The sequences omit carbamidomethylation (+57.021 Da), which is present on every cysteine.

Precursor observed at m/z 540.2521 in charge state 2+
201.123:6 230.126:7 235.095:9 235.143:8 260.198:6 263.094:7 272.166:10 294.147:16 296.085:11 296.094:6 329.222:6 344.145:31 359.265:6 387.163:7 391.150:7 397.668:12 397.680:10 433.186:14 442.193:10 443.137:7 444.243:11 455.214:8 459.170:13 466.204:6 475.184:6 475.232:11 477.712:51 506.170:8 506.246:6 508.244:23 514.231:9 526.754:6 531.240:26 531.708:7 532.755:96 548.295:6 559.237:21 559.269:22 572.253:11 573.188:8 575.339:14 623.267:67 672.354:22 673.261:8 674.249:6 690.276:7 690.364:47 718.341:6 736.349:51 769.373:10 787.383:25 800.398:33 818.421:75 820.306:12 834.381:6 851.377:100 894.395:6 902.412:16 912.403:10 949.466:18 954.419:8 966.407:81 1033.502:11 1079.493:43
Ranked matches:
* LDDLDDVM[Oxidation]K [0.90]
Chemical formula: C44H74N10O19S
Precursor error: +4.1 ppm
Backbone bonds with an ion: 6 of 8
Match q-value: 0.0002
From protein: Uncharacterized protein (Amuc_0126, B2ULS6)
Residues: 486-494
Ion assignments: 201.123 is a2; 294.147 is y2; 344.145 is b3; 444.243 is y4-64; 459.170 is DDLD internal; 508.244 is y4; 531.240 is p-18^2+; 559.269 is y5-64; 572.253 is b5; 623.267 is y5; 672.354 is y6-64; 718.341 is y6-18; 736.349 is y6; 787.383 is y7-64; 851.377 is y7; 902.412 is y8-64; 966.407 is y8; 1079.493 is p
Probable co-eluting peptide: MMQDSEVIK, 2+, precursor 540.75. Ions: 359.265 is y3; 506.170 is b4; 575.339 is y5; 690.364 is y6; 818.421 is y7; 949.466 is y8

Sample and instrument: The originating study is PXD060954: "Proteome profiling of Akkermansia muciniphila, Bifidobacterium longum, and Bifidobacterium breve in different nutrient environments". Species of origin: Akkermansia muciniphila ATCC BAA-835. Conditions of this sample: strain: ATCC BAA-835; treatment: monoculture; medium: BHI base medium; material: cell pellet; time: 24 h. Proteolysis: trypsin. Which instrument? timsTOF Pro.